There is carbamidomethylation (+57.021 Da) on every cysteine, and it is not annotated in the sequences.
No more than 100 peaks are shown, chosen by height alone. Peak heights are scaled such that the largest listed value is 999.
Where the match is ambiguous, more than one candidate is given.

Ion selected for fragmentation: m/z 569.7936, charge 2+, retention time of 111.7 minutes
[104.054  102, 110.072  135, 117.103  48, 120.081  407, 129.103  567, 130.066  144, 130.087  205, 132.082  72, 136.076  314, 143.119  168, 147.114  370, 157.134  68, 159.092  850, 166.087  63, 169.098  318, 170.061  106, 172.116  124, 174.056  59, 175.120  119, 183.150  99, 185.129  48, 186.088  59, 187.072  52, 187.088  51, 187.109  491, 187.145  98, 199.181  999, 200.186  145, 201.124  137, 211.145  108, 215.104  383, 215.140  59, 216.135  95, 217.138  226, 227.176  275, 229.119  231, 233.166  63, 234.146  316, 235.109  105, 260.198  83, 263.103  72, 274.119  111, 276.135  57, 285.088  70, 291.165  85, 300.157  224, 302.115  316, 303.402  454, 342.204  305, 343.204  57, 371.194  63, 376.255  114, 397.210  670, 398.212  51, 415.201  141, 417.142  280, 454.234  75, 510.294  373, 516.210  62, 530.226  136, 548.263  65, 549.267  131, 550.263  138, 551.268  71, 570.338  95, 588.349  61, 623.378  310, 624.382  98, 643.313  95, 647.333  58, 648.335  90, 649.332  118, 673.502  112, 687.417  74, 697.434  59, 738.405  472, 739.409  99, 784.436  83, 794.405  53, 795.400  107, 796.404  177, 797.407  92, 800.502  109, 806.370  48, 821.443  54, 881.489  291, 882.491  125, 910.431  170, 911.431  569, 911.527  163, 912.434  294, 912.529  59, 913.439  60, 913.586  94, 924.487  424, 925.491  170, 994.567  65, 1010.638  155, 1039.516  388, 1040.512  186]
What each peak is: 147.114 (y1 +K), 234.146 (y2 +S), 397.210 (y3 +Y), 510.294 (y4 +I), 623.378 (y5 +I), 738.405 (y6 +D), 924.487 (y7 +W), 1039.516 (y8 +D), 215.104 (b2 +VD), 516.210 (b4 +WD), 129.103 (y1-H2O), 130.087 (y1-NH3), 216.135 (y2-H2O), 454.234 (y7-NH3++), 187.109 (a2), 342.204 (int DII), 415.201 (int WDI), 417.142 (int DWD), 530.226 (int DWDI), 136.076 (imm. Y), 159.092 (imm. W), 343.204 (int DII iso1), 398.212 (y3 iso1), 624.382 (y5 iso1), 739.409 (y6 iso1), 925.491 (y7 iso1), 1040.512 (y8 iso1)
Sequence: VDWDIIYSK
Probability correct: 99%
Mods: none; Monoisotopic mass: 1137.5706 Da; Precursor mass error: +1.8 ppm; Backbone bonds with an ion: 8 of 8; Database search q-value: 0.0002

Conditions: The material is from Drosophila melanogaster. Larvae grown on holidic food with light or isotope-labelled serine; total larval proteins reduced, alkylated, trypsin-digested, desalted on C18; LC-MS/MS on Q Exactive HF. Proteolysis: trypsin. Precursors were fragmented using HCD.